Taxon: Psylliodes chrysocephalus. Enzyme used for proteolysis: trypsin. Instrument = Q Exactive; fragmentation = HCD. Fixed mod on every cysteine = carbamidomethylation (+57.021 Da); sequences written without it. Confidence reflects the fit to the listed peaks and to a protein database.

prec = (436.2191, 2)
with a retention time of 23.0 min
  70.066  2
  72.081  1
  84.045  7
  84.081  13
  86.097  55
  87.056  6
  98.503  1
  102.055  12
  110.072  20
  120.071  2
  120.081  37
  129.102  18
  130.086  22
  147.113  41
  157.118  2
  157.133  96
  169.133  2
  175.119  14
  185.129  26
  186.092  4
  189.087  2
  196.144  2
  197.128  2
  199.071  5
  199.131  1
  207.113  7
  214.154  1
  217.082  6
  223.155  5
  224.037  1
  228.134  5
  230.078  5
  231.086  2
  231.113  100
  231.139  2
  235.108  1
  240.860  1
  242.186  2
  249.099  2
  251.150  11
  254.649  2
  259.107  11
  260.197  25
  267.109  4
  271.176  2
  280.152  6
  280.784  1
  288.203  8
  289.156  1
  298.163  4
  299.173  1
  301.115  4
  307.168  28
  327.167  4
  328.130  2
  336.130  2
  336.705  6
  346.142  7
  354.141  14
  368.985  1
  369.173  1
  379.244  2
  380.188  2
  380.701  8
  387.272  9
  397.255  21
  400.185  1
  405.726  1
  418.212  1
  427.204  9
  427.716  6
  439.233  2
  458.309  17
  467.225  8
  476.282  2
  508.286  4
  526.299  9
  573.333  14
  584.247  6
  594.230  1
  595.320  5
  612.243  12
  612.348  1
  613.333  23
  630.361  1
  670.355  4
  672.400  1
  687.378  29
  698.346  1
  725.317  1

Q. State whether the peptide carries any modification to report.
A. Yes. Mods: cyclisation to pyroglutamate on the N-terminus.

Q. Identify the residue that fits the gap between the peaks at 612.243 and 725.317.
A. Peak-to-peak difference 113.074; matches leucine or isoleucine (L/I), residue mass 113.084.

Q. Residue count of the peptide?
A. It contains 7 residues.

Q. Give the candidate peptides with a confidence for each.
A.
1. (pyro)-QFSEHIK, probability 0.99

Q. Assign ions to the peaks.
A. y1 147.113, y2 260.197, y3 397.255, y4 526.299, y5 613.333, y5++ 307.168, y6++ 380.701, b2 259.107, b3 346.142, b5 612.243, b6 725.317, y1-H2O 129.102, y1-NH3 130.086, y2-H2O 242.186, y3-H2O 379.244, y4-H2O 508.286, y4-H2O++ 254.649, y5-H2O 595.320, y5-H2O++ 298.163, b3-H2O 328.130, b5-H2O 594.230, a1 84.045, a2 231.113, a5 584.247, int. SE-CO 189.087, int. SE-H2O 199.071, int. FS-CO 207.113, int. SE 217.082, int. HI-CO 223.155, int. FS 235.108, int. EH-H2O 249.099, int. HI 251.150, int. EH 267.109, int. SEH-H2O 336.130, int. SEH 354.141, int. SEHI 467.225, immonium K-NH3 84.081, immonium L/I 86.097, immonium E 102.055, immonium H 110.072, immonium F 120.081
Probably co-isolated: ALNDAVIR (2+, m/z 436.25): y1 175.119, b2 185.129, y2 288.203, b3 299.173, y3 387.272, y4 458.309, y5 573.333, y6 687.378